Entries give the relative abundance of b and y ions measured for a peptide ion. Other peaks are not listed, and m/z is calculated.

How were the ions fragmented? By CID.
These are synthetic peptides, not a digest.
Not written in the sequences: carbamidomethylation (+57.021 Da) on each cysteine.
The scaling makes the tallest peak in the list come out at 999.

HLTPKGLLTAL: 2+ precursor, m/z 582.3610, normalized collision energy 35
203.139 32 y2
251.150 777 b2
289.176 1 b5 2+
304.187 49 y3
352.198 281 b3
358.239 4 y7 2+
374.229 20 b7 2+
406.766 17 y8 2+
417.271 109 y4
430.771 63 b8 2+
449.251 18 b4
457.289 29 y9 2+
481.295 137 b9 2+
513.832 8 y10 2+
516.814 511 b10 2+
530.355 8 y5
577.346 1 b5
587.376 6 y6
634.367 13 b6
715.471 55 y7
747.451 105 b7
812.524 415 y8
860.535 213 b8
913.572 999 y9
961.583 57 b9
1026.656 181 y10
1032.620 27 b10

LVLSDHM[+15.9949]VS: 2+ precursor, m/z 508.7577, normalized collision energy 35
205.118 11 y2
213.160 339 b2
245.110 1 y4 2+
326.244 87 b3
333.184 1 b6 2+
346.139 1 y6 2+
352.154 7 y3
402.681 272 y7 2+
406.702 40 b7 2+
413.276 38 b4
452.216 16 y8 2+
456.236 479 b8 2+
489.213 31 y4
528.303 10 b5
604.240 67 y5
665.362 9 b6
691.272 340 y6
804.356 999 y7
812.397 53 b7
903.424 18 y8
911.466 57 b8

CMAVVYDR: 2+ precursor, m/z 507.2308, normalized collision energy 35
175.119 35 y1
290.146 57 y2
292.078 307 b2
326.177 2 y5 2+
361.695 5 y6 2+
363.116 610 b3
427.215 11 y7 2+
453.209 378 y3
462.184 445 b4
552.278 904 y4
561.252 160 b5
651.346 550 y5
722.383 999 y6
724.316 35 b6
839.343 28 b7
853.424 18 y7

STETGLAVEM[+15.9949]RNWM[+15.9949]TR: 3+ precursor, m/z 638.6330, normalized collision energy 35
189.087 27 b2
212.105 2 y3 2+
276.167 10 y2
305.144 3 y4 2+
318.130 18 b3
362.166 5 y5 2+
419.177 46 b4
423.202 22 y3
440.216 39 y6 2+
476.199 22 b5
513.734 80 y7 2+
578.255 144 y8 2+
589.283 52 b6
596.287 33 b11 2+
609.281 49 y4
627.790 212 y9 2+
653.309 11 b12 2+
660.320 24 b7
663.308 223 y10 2+
719.850 155 y11 2+
723.324 16 y5
746.348 18 b13 2+
748.361 451 y12 2+
759.388 27 b8
798.885 671 y13 2+
819.866 17 b14 2+
863.406 999 y14 2+
870.390 17 b15 2+
879.425 3 y6
888.431 8 b9
913.930 10 y15 2+
1026.461 1 y7
1035.466 7 b10
1155.503 1 y8
1191.567 2 b11

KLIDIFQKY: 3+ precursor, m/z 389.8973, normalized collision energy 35
182.081 152 y1
219.621 67 y3 2+
242.186 35 b2
292.194 63 b5 2+
293.155 773 y4 2+
310.176 91 y2
349.697 87 y5 2+
355.270 34 b3
365.729 495 b6 2+
407.211 28 y6 2+
429.758 39 b7 2+
438.235 999 y3
470.297 455 b4
493.805 74 b8 2+
520.295 17 y8 2+
583.381 841 b5
585.303 515 y4
698.387 1 y5
730.450 34 b6
813.414 2 y6
858.508 9 b7

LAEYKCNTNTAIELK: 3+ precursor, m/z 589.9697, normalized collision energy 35
185.128 77 b2
195.123 1 y3 2+
260.197 47 y2
287.184 2 y5 2+
303.168 1 b5 2+
314.171 39 b3
337.708 2 y6 2+
383.184 2 b6 2+
389.239 20 y3
394.729 10 y7 2+
440.205 7 b7 2+
445.253 12 y8 2+
477.234 31 b4
490.729 67 b8 2+
502.275 55 y9 2+
502.324 55 y4
547.750 34 b9 2+
573.361 108 y5
582.290 7 y10 2+
598.274 19 b10 2+
605.329 5 b5
633.793 18 b11 2+
646.337 40 y11 2+
674.408 98 y6
690.335 12 b12 2+
727.869 258 y12 2+
754.856 32 b13 2+
765.360 10 b6
788.451 91 y7
792.390 999 y13 2+
811.398 14 b14 2+
827.909 225 y14 2+
879.403 18 b7
889.499 9 y8
980.451 14 b8
1003.542 2 y9
1094.494 3 b9
1163.573 3 y10
1195.541 2 b10
1266.578 1 b11
1291.667 1 y11
1379.662 1 b12
1508.705 1 b13

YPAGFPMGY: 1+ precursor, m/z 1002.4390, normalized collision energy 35
332.160 17 b3
370.143 37 y3
389.182 32 b4
467.196 999 y4
536.250 681 b5
614.264 171 y5
633.303 47 b6
671.286 70 y6
742.323 43 y7
764.344 281 b7
821.365 304 b8
839.376 355 y8

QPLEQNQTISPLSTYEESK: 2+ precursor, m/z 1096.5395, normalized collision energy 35
339.203 2 b3
363.187 13 y3
468.245 21 b4
492.230 33 y4
527.259 2 y9 2+
596.304 10 b5
627.317 1 y11 2+
655.293 66 y5
710.347 16 b6
756.341 74 y6
838.405 13 b7
843.373 156 y7
862.921 7 y15 2+
927.442 8 y16 2+
939.453 11 b8
956.457 15 y8
1032.510 28 y18 2+
1052.537 84 b9
1053.510 528 y9
1139.569 33 b10
1140.542 999 y10
1236.622 7 b11
1253.626 127 y11
1349.706 14 b12
1354.674 156 y12
1436.738 4 b13
1482.732 42 y13
1537.786 5 b14
1596.775 61 y14
1700.849 3 b15
1724.834 20 y15
1829.892 3 b16
1853.876 10 y16
1958.934 4 b17
1966.960 8 y17

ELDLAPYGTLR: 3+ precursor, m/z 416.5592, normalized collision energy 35
175.119 98 y1
195.129 9 y3 2+
223.640 11 y4 2+
243.134 43 b2
288.203 74 y2
305.171 19 y5 2+
353.698 999 y6 2+
358.161 32 b3
389.216 797 y7 2+
389.251 797 y3
445.758 39 y8 2+
446.272 197 y4
471.245 68 b4
503.272 128 y9 2+
542.282 480 b5
609.336 39 y5
639.335 96 b6
706.388 65 y6
777.425 11 y7
802.398 9 b7

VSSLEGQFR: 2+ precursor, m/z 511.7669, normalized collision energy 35
175.119 57 y1
187.108 241 b2
274.140 41 b3
318.659 18 y5 2+
322.187 252 y2
387.224 125 b4
418.717 332 y7 2+
450.246 91 y3
462.233 156 y8 2+
507.267 781 y4
516.266 1 b5
573.288 24 b6
636.310 999 y5
701.346 94 b7
749.394 282 y6
836.426 975 y7
848.415 42 b8
923.458 172 y8

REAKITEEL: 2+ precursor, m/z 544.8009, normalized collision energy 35
243.145 79 b4 2+
261.145 79 y2
286.151 12 b2
299.687 5 b5 2+
350.211 6 b6 2+
357.188 33 b3
366.711 1 y6 2+
390.187 5 y3
402.229 3 y7 2+
414.732 50 b7 2+
479.254 116 b8 2+
485.283 63 b4
491.235 17 y4
598.367 78 b5
604.319 8 y5
699.415 43 b6
732.414 5 y6
803.451 12 y7
828.457 999 b7
932.494 7 y8
957.500 16 b8

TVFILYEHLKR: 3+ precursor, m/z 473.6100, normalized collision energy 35
152.111 2 y2 2+
175.119 87 y1
201.123 999 b2
208.653 3 y3 2+
277.182 58 y4 2+
303.214 93 y2
341.703 46 y5 2+
348.192 192 b3
416.298 39 y3
423.235 298 y6 2+
461.276 174 b4
479.777 503 y7 2+
502.266 12 b8 2+
536.319 693 y8 2+
553.357 70 y4
558.808 15 b9 2+
574.360 82 b5
622.856 32 b10 2+
659.388 325 y10 2+
682.399 38 y5
737.423 8 b6
845.463 22 y6
866.466 2 b7
958.547 12 y7
1003.525 3 b8
1116.609 1 b9

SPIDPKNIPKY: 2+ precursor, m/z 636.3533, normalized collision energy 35
182.081 10 y1
185.092 15 b2
298.176 93 b3
310.176 73 y2
376.701 3 b7 2+
407.229 516 y3
413.203 641 b4
430.255 174 y7 2+
433.243 9 b8 2+
481.769 79 b9 2+
487.769 43 y8 2+
510.256 16 b5
520.313 63 y4
544.311 119 y9 2+
545.816 578 b10 2+
592.837 136 y10 2+
634.356 1 y5
638.351 3 b6
752.394 23 b7
762.451 17 y6
859.504 999 y7
865.478 919 b8
962.531 45 b9
974.531 223 y8
1087.615 65 y9
1090.625 19 b10
1184.667 1 y10

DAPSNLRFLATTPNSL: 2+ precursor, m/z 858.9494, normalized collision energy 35
284.124 6 b3
333.177 13 y3
371.156 8 b4
430.230 547 y4
451.230 5 b8 2+
485.199 15 b5
531.277 360 y5
543.291 11 b10 2+
560.311 2 y10 2+
598.283 33 b6
632.325 131 y6
644.338 22 b12 2+
703.362 240 y7
717.391 14 y13 2+
749.886 39 b14 2+
754.384 76 b7
765.917 999 y14 2+
793.402 294 b15 2+
801.436 53 y15 2+
816.446 74 y8